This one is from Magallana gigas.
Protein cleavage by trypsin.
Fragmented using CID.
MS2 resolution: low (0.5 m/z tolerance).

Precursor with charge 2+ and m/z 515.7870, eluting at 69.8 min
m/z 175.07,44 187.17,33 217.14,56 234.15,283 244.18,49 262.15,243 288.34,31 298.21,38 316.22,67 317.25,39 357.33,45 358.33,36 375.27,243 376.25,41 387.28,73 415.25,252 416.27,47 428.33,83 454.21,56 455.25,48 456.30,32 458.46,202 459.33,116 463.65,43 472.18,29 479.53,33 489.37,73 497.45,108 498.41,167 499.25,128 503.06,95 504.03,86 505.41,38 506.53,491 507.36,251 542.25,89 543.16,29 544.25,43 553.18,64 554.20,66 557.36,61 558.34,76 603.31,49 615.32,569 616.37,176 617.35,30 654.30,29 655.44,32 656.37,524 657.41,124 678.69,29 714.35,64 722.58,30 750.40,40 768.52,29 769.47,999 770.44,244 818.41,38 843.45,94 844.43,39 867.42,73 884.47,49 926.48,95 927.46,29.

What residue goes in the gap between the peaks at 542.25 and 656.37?
Difference 114.12, in line with asparagine (N) (residue mass 114.04).

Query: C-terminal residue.
Lysine (K).

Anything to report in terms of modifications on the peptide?
No modifications to list.

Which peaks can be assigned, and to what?
a2 234.15 | b2-H2O 244.18 | b2 262.15 | b3-H2O 357.33 | b3 375.27 | b3 isotope 376.25 | y4 428.33 | b4-NH3 472.18 | b4 489.37 | p-H2O++ 506.53 | y5 542.25 | y5 isotope 543.16 | b5 603.31 | y6 656.37 | y6 isotope 657.41 | y7 769.47 | y7 isotope 770.44 | b8-NH3 867.42 | b8 884.47

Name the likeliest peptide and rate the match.
  NFLNNPALK (firm)

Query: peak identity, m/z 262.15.
m/z 262.15 corresponds to b2, i.e. the first 2 residues (NF), charge 1+.